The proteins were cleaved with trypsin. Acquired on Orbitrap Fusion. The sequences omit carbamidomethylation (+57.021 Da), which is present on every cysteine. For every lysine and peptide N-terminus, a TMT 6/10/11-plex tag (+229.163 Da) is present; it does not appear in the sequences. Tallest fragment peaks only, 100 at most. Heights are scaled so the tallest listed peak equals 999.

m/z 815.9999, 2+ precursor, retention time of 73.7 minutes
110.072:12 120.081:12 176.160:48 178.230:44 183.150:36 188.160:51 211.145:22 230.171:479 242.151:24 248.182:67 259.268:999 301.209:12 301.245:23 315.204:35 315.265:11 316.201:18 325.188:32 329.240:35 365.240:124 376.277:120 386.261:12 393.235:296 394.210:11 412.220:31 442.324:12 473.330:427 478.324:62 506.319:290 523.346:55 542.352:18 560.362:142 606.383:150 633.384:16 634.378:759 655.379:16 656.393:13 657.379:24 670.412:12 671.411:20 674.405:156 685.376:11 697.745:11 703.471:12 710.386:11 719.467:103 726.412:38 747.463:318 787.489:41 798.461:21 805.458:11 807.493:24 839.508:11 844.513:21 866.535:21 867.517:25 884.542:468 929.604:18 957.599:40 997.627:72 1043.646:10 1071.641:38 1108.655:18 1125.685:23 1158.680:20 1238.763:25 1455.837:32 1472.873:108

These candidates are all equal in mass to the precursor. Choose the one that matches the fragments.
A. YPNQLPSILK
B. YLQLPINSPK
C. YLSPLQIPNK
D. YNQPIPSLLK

The peptide is YLQLPINSPK (B). How many b and y ions match? 3 for A, 17 for B, 5 for C and 3 for D.

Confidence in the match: 0.99
Interpreted peaks: internal LP-CO (183.150), internal LP (211.145), tag ion (230.171), internal LQ (242.151), internal PIN (325.188), a1 (365.240), y1 (376.277), b1 (393.235), internal PINS (412.220), y2 (473.330), a2 (478.324), b2 (506.319), y3-H2O (542.352), y3 (560.362), a3 (606.383), b3 (634.378), y4-H2O (656.393), y4-NH3 (657.379), y4 (674.405), a4 (719.467), b4 (747.463), y5 (787.489), p-NH3 2+ (807.493), b5 (844.513), y6-H2O (866.535), y6-NH3 (867.517), y6 (884.542), a6 (929.604), b6 (957.599), y7 (997.627), a7 (1043.646), b7 (1071.641), y8-NH3 (1108.655), y8 (1125.685), b8 (1158.680), y9 (1238.763)